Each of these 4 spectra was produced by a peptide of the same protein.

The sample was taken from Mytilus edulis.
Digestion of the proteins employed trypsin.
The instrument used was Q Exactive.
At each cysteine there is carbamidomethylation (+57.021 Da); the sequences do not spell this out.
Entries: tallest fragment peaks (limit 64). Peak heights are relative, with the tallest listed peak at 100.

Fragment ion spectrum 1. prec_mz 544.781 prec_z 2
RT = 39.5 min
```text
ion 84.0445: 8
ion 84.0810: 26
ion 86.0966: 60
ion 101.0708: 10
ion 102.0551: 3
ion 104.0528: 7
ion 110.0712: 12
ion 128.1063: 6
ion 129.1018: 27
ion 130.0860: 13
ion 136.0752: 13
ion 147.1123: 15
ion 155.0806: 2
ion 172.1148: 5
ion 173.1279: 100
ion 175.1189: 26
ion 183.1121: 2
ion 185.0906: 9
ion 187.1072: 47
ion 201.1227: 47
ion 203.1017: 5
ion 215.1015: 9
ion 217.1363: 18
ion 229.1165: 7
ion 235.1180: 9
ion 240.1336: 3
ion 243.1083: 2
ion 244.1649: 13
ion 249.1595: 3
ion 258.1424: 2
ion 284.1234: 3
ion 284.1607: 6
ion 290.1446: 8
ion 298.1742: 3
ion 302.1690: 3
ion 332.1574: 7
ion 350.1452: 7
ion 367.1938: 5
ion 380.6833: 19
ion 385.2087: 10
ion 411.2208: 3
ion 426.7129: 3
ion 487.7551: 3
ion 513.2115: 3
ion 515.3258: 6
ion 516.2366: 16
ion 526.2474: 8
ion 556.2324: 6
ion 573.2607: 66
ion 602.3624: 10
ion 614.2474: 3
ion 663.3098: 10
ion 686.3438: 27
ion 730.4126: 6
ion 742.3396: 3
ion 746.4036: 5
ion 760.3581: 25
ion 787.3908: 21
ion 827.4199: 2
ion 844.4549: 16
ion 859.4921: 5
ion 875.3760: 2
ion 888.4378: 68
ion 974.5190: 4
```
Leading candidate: TVTTIGPEDR (near certain, 99%)
Fragment annotation: 175.1189 [y1]; 290.1446 [y2]; 516.2366 [y4]; 573.2607 [y5]; 686.3438 [y6]; 787.3908 [y7]; 888.4378 [y8]; 201.1227 [b2]; 302.1690 [b3]; 556.2324 [y5-NH3]; 183.1121 [b2-H2O]; 284.1607 [b3-H2O]; 385.2087 [b4-H2O]; 173.1279 [a2]; 155.0806 [internal GP]; 185.0906 [internal TT-H2O]; 203.1017 [internal TT]; 284.1234 [internal GPE]; 84.0445 [E-H2O immonium]; 86.0966 [L/I immonium]; 102.0551 [E immonium]
Apparently also in the isolation window: DVDPHDYTK [z=2] - 147.1123 [y1]; 215.1015 [b2]; 411.2208 [y3]; 526.2474 [y4]; 663.3098 [y5]; 760.3581 [y6]

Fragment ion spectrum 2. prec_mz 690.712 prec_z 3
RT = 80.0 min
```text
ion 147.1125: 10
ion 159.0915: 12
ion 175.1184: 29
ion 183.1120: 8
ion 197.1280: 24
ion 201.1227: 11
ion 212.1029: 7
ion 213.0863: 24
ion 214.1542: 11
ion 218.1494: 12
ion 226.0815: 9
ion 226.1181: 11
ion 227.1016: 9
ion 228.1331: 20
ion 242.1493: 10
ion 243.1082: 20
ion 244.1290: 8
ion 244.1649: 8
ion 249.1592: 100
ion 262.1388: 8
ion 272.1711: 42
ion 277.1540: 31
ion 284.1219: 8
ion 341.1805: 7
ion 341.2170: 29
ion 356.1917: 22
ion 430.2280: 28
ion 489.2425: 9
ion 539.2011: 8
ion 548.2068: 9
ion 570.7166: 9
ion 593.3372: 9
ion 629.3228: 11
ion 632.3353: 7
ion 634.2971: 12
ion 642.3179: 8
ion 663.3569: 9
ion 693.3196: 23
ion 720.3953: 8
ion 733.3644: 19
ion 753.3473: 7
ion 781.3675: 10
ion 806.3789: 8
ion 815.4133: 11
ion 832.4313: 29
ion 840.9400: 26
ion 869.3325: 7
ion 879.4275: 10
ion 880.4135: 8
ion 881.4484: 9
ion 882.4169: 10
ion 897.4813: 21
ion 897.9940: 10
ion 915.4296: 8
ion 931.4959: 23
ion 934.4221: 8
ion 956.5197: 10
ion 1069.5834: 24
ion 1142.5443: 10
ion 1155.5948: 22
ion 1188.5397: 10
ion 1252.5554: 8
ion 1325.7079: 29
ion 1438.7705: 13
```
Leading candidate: YIINQIGISHVVVDKEDK (near certain, 99%)
Fragment annotation: 147.1125 [y1]; 262.1388 [y2]; 634.2971 [y5]; 733.3644 [y6]; 832.4313 [y7]; 931.4959 [y8]; 1155.5948 [y10]; 1325.7079 [y12]; 663.3569 [y12++]; 1438.7705 [y13]; 840.9400 [y15++]; 897.4813 [y16++]; 277.1540 [b2]; 632.3353 [b5]; 244.1290 [y2-H2O]; 815.4133 [y7-NH3]; 249.1592 [a2]; 341.2170 [internal IIN]; 356.1917 [internal INQ]

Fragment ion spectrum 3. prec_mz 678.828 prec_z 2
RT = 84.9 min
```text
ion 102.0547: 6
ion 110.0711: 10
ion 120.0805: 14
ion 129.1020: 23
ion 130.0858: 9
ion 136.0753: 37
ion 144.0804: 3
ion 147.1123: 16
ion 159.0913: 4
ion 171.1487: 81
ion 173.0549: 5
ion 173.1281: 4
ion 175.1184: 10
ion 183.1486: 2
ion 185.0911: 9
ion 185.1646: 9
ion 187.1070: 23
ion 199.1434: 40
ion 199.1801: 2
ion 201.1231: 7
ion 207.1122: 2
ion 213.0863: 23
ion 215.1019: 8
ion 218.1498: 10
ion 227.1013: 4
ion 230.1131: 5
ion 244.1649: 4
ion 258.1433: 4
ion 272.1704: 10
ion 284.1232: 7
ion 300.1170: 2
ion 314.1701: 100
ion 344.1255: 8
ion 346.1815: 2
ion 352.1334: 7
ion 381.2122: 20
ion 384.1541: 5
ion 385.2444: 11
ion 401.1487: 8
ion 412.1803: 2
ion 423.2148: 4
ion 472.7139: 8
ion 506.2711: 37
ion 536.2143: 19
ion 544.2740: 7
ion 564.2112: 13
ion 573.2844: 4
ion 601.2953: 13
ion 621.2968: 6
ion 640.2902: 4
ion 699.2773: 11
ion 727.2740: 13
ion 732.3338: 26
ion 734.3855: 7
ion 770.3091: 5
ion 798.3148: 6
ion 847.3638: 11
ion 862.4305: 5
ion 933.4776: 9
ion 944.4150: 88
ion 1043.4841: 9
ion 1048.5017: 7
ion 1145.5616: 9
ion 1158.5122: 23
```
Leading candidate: VVDVPDM[Oxidation]GYFAK (near certain, 98%)
Fragment annotation: 147.1123 [y1]; 218.1498 [y2]; 732.3338 [y6]; 847.3638 [y7]; 944.4150 [y8]; 472.7139 [y8++]; 1043.4841 [y9]; 1158.5122 [y10]; 199.1434 [b2]; 314.1701 [b3]; 129.1020 [y1-H2O]; 130.0858 [y1-NH3]; 201.1231 [y2-NH3]; 171.1487 [a2]; 185.0911 [internal PD-CO]; 187.1070 [internal VD-CO]; 213.0863 [internal PD]; 215.1019 [internal VD]; 727.2740 [internal PDM[Oxidation]GYF]; 120.0805 [F immonium]; 136.0753 [Y immonium]

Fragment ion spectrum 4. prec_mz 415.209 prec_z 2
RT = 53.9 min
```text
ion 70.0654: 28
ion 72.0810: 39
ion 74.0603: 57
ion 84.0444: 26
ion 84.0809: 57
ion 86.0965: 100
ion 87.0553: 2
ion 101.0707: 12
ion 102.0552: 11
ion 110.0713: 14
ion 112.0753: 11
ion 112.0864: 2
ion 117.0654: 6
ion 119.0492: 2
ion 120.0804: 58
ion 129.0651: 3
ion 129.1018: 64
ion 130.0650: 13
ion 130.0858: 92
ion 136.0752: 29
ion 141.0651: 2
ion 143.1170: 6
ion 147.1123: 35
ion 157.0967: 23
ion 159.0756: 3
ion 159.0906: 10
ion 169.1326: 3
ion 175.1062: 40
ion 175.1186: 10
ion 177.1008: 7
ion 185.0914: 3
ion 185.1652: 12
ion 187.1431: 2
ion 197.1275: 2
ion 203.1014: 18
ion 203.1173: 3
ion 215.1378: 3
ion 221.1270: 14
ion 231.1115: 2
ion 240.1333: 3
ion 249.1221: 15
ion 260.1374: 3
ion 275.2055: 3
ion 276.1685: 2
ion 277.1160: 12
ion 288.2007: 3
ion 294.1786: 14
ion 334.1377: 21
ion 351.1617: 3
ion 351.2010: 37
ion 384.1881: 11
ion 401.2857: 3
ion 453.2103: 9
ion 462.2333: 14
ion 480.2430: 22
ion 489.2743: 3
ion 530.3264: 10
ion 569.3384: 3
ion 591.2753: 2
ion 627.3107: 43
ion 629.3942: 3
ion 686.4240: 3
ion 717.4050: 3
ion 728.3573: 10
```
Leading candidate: TTFEGFK (near certain, 99%)
Fragment annotation: 147.1123 [y1]; 294.1786 [y2]; 351.2010 [y3]; 480.2430 [y4]; 627.3107 [y5]; 728.3573 [y6]; 203.1014 [b2]; 129.1018 [y1-H2O]; 130.0858 [y1-NH3]; 276.1685 [y2-H2O]; 462.2333 [y4-H2O]; 185.0914 [b2-H2O]; 74.0603 [a1]; 175.1062 [a2]; 221.1270 [internal TF-CO]; 231.1115 [internal TF-H2O]; 249.1221 [internal TF]; 277.1160 [internal FE]; 334.1377 [internal FEG]; 84.0444 [E-H2O immonium]; 84.0809 [K-NH3 immonium]; 102.0552 [E immonium]; 120.0804 [F immonium]

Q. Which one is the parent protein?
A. Long-chain-fatty-acid--CoA ligase (MEDL_50360, A0A8S3U202).

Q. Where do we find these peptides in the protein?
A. TTFEGFK (75-81), YIINQIGISHVVVDKEDK (173-190), TVTTIGPEDR (289-298), VVDVPDMGYFAK (475-486).

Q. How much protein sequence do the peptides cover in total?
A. They account for 47 of the protein's 682 residues (7%).